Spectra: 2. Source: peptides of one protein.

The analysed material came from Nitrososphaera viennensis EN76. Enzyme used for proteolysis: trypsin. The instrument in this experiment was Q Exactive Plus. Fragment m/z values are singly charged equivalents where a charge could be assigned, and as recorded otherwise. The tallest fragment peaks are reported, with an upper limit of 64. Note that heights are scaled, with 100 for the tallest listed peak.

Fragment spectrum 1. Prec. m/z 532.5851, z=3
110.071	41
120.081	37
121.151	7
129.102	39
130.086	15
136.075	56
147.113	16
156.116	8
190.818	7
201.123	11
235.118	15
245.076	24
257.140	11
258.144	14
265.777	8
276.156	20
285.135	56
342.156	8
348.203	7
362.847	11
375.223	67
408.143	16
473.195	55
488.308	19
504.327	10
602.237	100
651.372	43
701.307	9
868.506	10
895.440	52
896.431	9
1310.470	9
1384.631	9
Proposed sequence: HFGMEVDEYIVEK
Probability: 99%
Other possibilities: -
Peak labels:
110.071	41	imm H
120.081	37	imm F
121.151	7	?
129.102	39	y1-H2O
130.086	15	y1-NH3
136.075	56	imm Y
147.113	16	y1
156.116	8	?
190.818	7	?
201.123	11	?
235.118	15	?
245.076	24	int(DE)
257.140	11	a2
258.144	14	y2-H2O
265.777	8	?
276.156	20	y2
285.135	56	b2
342.156	8	b3
348.203	7	?
362.847	11	?
375.223	67	y3
408.143	16	int(DEY)
473.195	55	b4
488.308	19	y4
504.327	10	?
602.237	100	b5
651.372	43	y5
701.307	9	b6
868.506	10	?
895.440	52	y7
896.431	9	?
1310.470	9	?
1384.631	9	?

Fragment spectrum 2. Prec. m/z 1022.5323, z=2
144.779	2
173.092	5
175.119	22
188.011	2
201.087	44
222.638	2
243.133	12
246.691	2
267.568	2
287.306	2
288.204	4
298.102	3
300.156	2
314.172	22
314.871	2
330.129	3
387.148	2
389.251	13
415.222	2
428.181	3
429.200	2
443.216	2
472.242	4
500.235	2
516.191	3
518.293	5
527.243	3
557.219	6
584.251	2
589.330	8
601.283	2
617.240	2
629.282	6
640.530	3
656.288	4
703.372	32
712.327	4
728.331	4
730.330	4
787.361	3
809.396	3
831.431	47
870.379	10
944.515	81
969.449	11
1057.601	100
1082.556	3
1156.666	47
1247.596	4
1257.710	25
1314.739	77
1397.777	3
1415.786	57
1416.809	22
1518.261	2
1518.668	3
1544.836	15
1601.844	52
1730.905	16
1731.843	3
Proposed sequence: AEIEGETGTVILQNAETIR
Probability: 99%
Other possibilities: -
Peak labels:
144.779	2	?
173.092	5	a2
175.119	22	y1
188.011	2	?
201.087	44	b2
222.638	2	?
243.133	12	int(EI)
246.691	2	?
267.568	2	?
287.306	2	?
288.204	4	y2
298.102	3	?
300.156	2	int(IEG)
314.172	22	b3
314.871	2	?
330.129	3	?
387.148	2	?
389.251	13	y3
415.222	2	a4
428.181	3	?
429.200	2	int(EIEG)
443.216	2	b4
472.242	4	a5
500.235	2	b5
516.191	3	?
518.293	5	y4
527.243	3	?
557.219	6	?
584.251	2	?
589.330	8	y5
601.283	2	a6
617.240	2	?
629.282	6	b6
640.530	3	?
656.288	4	?
703.372	32	y6
712.327	4	b7-H2O
728.331	4	?
730.330	4	b7
787.361	3	?
809.396	3	?
831.431	47	y7
870.379	10	b9-H2O
944.515	81	y8
969.449	11	b10-H2O
1057.601	100	y9
1082.556	3	?
1156.666	47	y10
1247.596	4	?
1257.710	25	y11
1314.739	77	y12
1397.777	3	y13-H2O
1415.786	57	y13
1416.809	22	?
1518.261	2	?
1518.668	3	?
1544.836	15	y14
1601.844	52	y15
1730.905	16	y16
1731.843	3	?

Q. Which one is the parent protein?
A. 3-dehydroquinate synthase (aroB, A0A060HMI7).

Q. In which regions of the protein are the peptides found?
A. AEIEGETGTVILQNAETIR (306-324), HFGMEVDEYIVEK (355-367).

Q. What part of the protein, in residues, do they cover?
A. Coverage: 32 of 367 residues, 9%.